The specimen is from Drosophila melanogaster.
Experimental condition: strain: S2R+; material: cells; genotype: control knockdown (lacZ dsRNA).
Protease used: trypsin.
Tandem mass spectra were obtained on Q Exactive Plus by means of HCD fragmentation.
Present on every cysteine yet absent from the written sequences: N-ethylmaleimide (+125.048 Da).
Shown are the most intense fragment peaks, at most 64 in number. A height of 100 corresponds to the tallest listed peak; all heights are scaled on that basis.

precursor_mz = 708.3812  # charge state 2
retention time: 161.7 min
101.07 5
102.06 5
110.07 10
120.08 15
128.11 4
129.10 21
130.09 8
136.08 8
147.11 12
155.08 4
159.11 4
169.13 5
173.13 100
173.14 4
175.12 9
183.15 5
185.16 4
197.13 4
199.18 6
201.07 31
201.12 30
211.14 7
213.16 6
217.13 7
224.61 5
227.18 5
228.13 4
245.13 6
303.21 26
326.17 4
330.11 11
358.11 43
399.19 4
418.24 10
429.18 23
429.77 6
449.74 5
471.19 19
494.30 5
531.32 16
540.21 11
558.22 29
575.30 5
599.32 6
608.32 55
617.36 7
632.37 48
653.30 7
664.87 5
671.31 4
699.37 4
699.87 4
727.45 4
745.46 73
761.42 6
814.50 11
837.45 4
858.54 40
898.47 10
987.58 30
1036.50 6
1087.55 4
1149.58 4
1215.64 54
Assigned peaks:
ion	m/z
y1	147.11
y2	303.21
y3	418.24
y4	531.32
y5	632.37
y6	745.46
y7	858.54
y7^2	429.77
y8	987.58
y8^2	494.30
y9	1215.64
y9^2	608.32
y10^2	664.87
b2	201.12
b3	429.18
b4	558.22
b5	671.31
y1-H2O	129.10
y1-NH3	130.09
y6-H2O	727.45
y9-H2O^2	599.32
b4-H2O	540.21
b5-H2O	653.30
a2	173.13
parent-H2O^2	699.37
parent-NH3^2	699.87
internal IL-CO	199.18
internal IL	227.18
internal CE-CO	330.11
internal CE	358.11
internal ICE	471.19
E immonium	102.06
Top hit: SICEILTLDRK - near certain
Calculated mass: 1414.7490 Da | Mass error: -0.8 ppm | Matched intensity: 77% | Source protein: Protein DEK (Dek, Q8T0D3) | Stretches of unproven order: none